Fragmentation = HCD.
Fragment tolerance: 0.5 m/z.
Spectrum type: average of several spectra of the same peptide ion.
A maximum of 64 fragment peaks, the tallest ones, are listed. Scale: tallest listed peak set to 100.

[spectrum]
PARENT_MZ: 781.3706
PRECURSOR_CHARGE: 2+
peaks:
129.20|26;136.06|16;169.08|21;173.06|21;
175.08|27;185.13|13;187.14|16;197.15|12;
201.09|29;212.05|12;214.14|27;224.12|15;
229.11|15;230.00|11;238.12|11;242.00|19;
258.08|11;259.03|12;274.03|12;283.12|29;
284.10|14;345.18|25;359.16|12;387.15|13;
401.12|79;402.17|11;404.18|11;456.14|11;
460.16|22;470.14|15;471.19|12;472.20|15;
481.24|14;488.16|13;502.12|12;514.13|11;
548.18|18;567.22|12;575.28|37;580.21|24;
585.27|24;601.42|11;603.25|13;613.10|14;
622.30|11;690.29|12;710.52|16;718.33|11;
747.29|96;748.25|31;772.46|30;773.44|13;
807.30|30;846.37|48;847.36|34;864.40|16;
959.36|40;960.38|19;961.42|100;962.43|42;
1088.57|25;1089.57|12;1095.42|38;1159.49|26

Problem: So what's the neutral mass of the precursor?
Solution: 1560.727 Da, obtained as 2 × (m/z − 1.00728).

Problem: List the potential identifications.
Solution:
* LSSGEELVGDDDVAR (almost certain, 99%)

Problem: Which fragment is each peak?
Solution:
  175.08 y1
  460.16 y4
  575.28 y5
  690.29 y6
  747.29 y7
  846.37 y8
  959.36 y9
  1088.57 y10
  201.09 b2
  603.25 b6
  229.11 y2-NH3
  456.14 b5-H2O
  585.27 b6-H2O
  173.06 a2
  345.18 b4 or y3
  772.46 precursor-H2O++
  748.25 y7 isotope
  847.36 y8 isotope
  960.38 y9 isotope
  1089.57 y10 isotope

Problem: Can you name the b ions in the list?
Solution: b2 and b6.

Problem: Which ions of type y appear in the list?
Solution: y1, y4, y5, y6, y7, y8, y9 and y10.

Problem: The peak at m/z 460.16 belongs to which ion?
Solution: The ion observed at m/z 460.16 is y4. It represents the last 4 residues (DVAR), charge 1+.